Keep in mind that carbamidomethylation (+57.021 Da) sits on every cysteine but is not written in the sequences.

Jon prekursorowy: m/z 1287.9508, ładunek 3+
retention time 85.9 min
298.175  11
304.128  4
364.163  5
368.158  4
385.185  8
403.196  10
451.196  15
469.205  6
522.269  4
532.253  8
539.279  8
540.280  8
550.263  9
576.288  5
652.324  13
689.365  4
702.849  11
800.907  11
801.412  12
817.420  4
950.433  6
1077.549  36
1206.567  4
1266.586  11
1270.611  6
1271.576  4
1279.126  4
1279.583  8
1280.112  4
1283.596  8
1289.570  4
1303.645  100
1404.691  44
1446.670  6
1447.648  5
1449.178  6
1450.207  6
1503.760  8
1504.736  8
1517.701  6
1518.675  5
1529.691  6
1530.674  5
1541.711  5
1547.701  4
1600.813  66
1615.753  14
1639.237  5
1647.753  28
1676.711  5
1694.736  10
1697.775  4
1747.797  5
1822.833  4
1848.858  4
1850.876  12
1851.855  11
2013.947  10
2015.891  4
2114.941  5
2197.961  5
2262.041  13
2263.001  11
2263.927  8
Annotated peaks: y5+ (576.29), y6+ (689.37), y7+ (817.42), y9+ (1077.55), y9++ (539.28), y11+ (1303.65), y11++ (652.32), y12+ (1404.69), y12++ (702.85), y13+ (1503.76), y14+ (1600.81), y14++ (800.91), y25++ (1449.18), y27++ (1541.71), y29++ (1647.75), b4+ (469.21), b14+ (1517.70), b17+ (1850.88), b18+ (2013.95), b19+ (2114.94), b20+ (2262.04), b23++ (1280.11), y26-NH3++ (1504.74), y29-NH3++ (1639.24), y33-H2O++ (1848.86), b3-H2O+ (364.16), b4-H2O+ (451.20), b5-H2O+ (550.26), b23-NH3++ (1271.58), internal PVT (298.18), y14++ isotope (801.41)
Assignment: FSFSVPDGQPRPSDYGIYTM[Oxidation]PVTPEPYQLCAVAR
Confidence: good
Molecular formula: C174H257N43O53S2; Calculated monoisotopic mass: 3860.8178 Da; Matched intensity: 69%; Backbone bonds with an ion: 16 of 33; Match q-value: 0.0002; Source protein: Cytochrome P450 2D26 (Cyp2d26, Q8CIM7); Species: Mus musculus; Neutral mass: 3860.831 Da; Order not shown by the fragments: F1-S4, P6-D7, G8-Q9, P10-D14, Y15-I17, P24-E25, P26-Y27, C30-R34

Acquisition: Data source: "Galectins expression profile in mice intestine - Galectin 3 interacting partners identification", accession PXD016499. This sample is of Mus musculus origin. Proteolysis was carried out with trypsin. Fragment ions were generated by HCD.